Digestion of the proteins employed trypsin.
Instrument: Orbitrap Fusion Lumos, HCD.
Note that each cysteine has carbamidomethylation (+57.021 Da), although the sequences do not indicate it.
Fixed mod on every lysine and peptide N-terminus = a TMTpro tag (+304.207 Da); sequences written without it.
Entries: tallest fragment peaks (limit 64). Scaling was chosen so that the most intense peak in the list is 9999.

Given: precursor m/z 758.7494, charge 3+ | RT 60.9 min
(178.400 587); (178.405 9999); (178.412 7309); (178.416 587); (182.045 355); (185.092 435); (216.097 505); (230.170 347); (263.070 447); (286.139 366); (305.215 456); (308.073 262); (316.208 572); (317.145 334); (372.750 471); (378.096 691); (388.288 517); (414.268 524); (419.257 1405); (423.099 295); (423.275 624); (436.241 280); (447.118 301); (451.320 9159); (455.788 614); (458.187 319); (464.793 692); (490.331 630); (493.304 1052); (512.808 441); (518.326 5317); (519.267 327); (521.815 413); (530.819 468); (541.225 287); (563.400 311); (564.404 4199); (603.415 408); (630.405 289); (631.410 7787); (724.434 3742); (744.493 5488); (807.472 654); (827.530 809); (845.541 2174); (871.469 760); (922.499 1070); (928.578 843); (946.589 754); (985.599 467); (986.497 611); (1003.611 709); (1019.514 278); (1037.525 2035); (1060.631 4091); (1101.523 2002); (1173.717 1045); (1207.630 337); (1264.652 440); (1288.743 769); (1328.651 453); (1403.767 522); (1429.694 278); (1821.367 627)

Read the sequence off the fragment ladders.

Neutral precursor mass: 2273.226 Da, from m/z 758.7494 at charge 3+.

y series, reading in from the C-terminus, initial value water plus a proton (19.018):
y1 451.320: +432.302 = K(+304.21)
y2 564.404: +113.084 = L/I
y3 724.434: +160.030 = C(+57.02)
y4 871.469: +147.035 = M(+15.99)
y5 986.497: +115.028 = D
y6 1101.523: +115.026 = D
y? 1328.651: +227.128 = possibly A + R, or L/I + N, or Q + V (order not shown)
y? 1429.694: +101.043 = T
From the final y ion to the whole peptide (MH+): 844.54 = a gap of unknown composition

The b-ion series, read from the N-terminus, with a start of 1.007 (one proton):
b1 419.257: +418.250 = N with the terminal +304.21
b2 518.326: +99.069 = V
b3 631.410: +113.084 = L/I
b4 744.493: +113.083 = L/I
b5 845.541: +101.048 = T
b6 946.589: +101.048 = T
b7 1003.611: +57.022 = G
b8 1060.631: +57.020 = G
b9 1173.717: +113.086 = L/I
b10 1288.743: +115.026 = D
b11 1403.767: +115.024 = D

The peptide that matches is NVILTTGGIDDM(ox)CLK, with a calculated mass of 2273.226 Da. The mass differences alone cannot distinguish L from I.

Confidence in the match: high
Peak identities:
451.320,y1
631.410,b3
744.493,b4
518.326,b2
564.404,y2
1060.631,b8
724.434,y3
845.541,b5
1037.525,y6-64
1101.523,y6
419.257,b1
922.499,y5-64
1173.717,b9
928.578,b6-18
827.530,b5-18
1288.743,b10
871.469,y4
946.589,b6
1003.611,b7
378.096,int DDM(ox)
807.472,y4-64
490.331,a2
986.497,y5
1403.767,b11
216.097,int TGG
985.599,b7-18
305.215,cleaved tag
1328.651,y9
263.070,int DM(ox)
1264.652,y9-64
603.415,a3
286.139,int GID
1207.630,y8-64
317.145,int TTGG
423.099,int DM(ox)C
436.241,y4^2+
1429.694,y10
308.073,int M(ox)C